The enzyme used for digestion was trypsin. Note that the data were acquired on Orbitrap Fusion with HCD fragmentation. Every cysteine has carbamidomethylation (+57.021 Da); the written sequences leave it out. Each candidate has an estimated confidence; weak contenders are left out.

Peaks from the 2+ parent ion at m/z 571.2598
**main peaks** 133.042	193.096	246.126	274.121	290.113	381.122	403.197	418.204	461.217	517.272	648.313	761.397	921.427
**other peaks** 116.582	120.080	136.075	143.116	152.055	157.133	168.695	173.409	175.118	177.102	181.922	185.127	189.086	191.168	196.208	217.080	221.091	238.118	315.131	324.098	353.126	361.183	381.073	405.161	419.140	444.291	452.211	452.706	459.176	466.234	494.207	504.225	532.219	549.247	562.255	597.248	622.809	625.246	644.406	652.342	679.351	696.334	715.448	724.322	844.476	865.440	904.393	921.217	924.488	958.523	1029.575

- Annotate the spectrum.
  y1 175.118; y3 361.183; y4 418.204; y5 517.272; y6 648.313; y7 761.397; y8 921.427; y8++ 461.217; b2 221.091; b3 381.122; b4 494.207; b5 625.246; y8-NH3 904.393; y8-H2O++ 452.211; y8-NH3++ 452.706; a2 193.096; a3 353.126; a5 597.248; prec-H2O++ 562.255; internal CL-CO 246.126; internal CL 274.121; internal YC 324.098; internal CLM 405.161; imm. C(cam) 133.042; imm. Y 136.075

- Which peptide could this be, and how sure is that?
  1. GYCLMVGGER (prob. 0.99)

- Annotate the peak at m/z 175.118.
  m/z 175.118 is due to y1, that is, the last residue (R), charge 1+.

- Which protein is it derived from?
  6-phosphogluconate dehydrogenase, NADP(+)-dependent, decarboxylating (gndA, A0A0D8FRN7), residues 129 to 138.